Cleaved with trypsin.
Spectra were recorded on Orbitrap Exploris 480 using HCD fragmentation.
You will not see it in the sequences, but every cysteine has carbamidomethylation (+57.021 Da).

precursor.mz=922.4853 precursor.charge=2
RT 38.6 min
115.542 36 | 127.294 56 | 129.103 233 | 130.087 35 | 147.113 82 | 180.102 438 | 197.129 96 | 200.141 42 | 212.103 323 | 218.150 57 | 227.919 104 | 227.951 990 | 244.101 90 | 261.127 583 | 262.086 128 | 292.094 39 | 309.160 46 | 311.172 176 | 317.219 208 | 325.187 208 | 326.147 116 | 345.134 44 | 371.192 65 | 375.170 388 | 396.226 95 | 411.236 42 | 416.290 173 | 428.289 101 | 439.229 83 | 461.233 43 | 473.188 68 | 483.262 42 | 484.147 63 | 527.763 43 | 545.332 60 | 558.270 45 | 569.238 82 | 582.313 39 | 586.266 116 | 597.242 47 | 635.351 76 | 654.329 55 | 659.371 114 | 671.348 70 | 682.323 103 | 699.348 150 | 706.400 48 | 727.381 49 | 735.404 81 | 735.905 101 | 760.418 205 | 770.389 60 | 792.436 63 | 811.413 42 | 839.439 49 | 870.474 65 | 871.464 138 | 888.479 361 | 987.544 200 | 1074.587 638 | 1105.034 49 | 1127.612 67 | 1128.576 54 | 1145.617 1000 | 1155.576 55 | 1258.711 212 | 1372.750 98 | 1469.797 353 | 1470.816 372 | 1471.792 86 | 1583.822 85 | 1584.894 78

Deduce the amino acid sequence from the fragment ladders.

For precursor m/z 922.4853 and charge 2+: neutral mass 1842.956 Da.

y series, C-terminal residue first, counted from water plus a proton (19.018):
y1 147.113: +128.095 = K
y3 317.219: +170.106 = a gap, perhaps A + V, or G + L/I
y4 416.290: +99.071 = V
y5 545.332: +129.042 = E
y6 659.371: +114.039 = N
y7 760.418: +101.047 = T
y8 888.479: +128.061 = Q
y9 987.544: +99.065 = V
y10 1074.587: +87.043 = S
y11 1145.617: +71.030 = A
y12 1258.711: +113.094 = L/I
y13 1372.750: +114.039 = N
y14 1469.797: +97.047 = P
y15 1583.822: +114.025 = N
The gap from the last y ion to the whole peptide (MH+) is 260.14, which corresponds to a gap, perhaps F + L/I

b ladder, starting at 1.007 for a proton, read from the N-terminus:
b2 261.127: +260.120 = a gap, perhaps L/I + M(+15.99), or P + Y
b3 375.170: +114.043 = N
b5 586.266: +211.096 = a gap, perhaps N + P
b6 699.348: +113.082 = L/I
b7 770.389: +71.041 = A

Together the steps give [gap 260.120]NPNLASVQTNEV[gap 170.106]K, with each open stretch written as its mass. Mass does not tell L from I, so L stands for either.

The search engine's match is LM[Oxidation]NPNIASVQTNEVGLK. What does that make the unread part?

- LM[Oxidation]: calculated 260.119, observed 260.120
- GL: calculated 170.106, observed 170.106
The peptide's calculated mass is 1842.951 Da.

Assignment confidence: 99%
Marked peaks:
147.11 y1
317.22 y3
416.29 y4
545.33 y5
659.37 y6
760.42 y7
888.48 y8
987.54 y9
1074.59 y10
1145.62 y11
1258.71 y12
1372.75 y13
1469.80 y14
735.40 y14^2+
1583.82 y15
792.44 y15^2+
261.13 b2
375.17 b3
586.27 b5
699.35 b6
770.39 b7
129.10 y1-18
130.09 y1-17
870.47 y8-18
871.46 y8-17
1127.61 y11-18
1128.58 y11-17
197.13 b2-64
311.17 b3-64
569.24 b5-17
635.35 b6-64
682.32 b6-17
558.27 a5
212.10 int(NP)
262.09 int(M[Oxidation]N)
325.19 int(PNI)
326.15 int(NPN)
396.23 int(PNIA)
439.23 int(NPNI)
735.91 y14^2+ isotope